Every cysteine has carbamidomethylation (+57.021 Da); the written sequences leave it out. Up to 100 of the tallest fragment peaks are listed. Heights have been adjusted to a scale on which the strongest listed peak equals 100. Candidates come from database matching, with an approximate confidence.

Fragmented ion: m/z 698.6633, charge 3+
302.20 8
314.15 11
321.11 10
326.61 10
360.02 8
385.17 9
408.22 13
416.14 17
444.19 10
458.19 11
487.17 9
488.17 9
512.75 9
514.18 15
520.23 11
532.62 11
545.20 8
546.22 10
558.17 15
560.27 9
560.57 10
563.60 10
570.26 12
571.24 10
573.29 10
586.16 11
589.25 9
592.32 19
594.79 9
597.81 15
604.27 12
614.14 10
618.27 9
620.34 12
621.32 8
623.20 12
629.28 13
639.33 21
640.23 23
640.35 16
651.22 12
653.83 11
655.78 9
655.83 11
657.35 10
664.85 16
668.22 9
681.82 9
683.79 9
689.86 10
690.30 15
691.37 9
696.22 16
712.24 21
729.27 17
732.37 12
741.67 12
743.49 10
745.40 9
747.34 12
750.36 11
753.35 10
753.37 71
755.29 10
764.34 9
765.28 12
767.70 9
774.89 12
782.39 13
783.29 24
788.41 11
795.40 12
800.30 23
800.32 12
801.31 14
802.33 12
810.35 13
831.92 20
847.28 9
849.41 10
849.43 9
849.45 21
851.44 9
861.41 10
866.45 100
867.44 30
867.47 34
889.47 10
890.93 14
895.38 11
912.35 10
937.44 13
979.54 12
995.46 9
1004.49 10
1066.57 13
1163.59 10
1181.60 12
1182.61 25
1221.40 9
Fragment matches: [(639.33, "y5+"), (753.37, "y6+"), (866.45, "y7+"), (979.54, "y8+"), (1066.57, "y9+"), (1181.60, "y10+"), (416.14, "b4+"), (487.17, "b5+"), (729.27, "b8+"), (800.32, "b9+"), (621.32, "y5-H2O+"), (849.43, "y7-NH3+"), (1163.59, "y10-H2O+"), (795.40, "y15-H2O++"), (640.23, "b7-H2O+"), (712.24, "b8-NH3+"), (783.29, "b9-NH3+"), (895.38, "b10-H2O+")]
Proposed sequence: ADNDAGNAAIDSLLNYETVK - confident, 99%
Mods: none
Chemical formula: C88H140N24O35
Error: -11.1 ppm
Precursor neutral mass: 2092.968 Da

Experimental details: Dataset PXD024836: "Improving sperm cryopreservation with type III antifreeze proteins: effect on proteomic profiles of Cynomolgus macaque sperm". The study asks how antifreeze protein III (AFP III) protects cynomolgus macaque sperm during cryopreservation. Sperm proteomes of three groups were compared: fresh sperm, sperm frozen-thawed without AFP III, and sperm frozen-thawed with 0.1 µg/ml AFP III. Protease for the digest: trypsin. The instrument used was timsTOF Pro.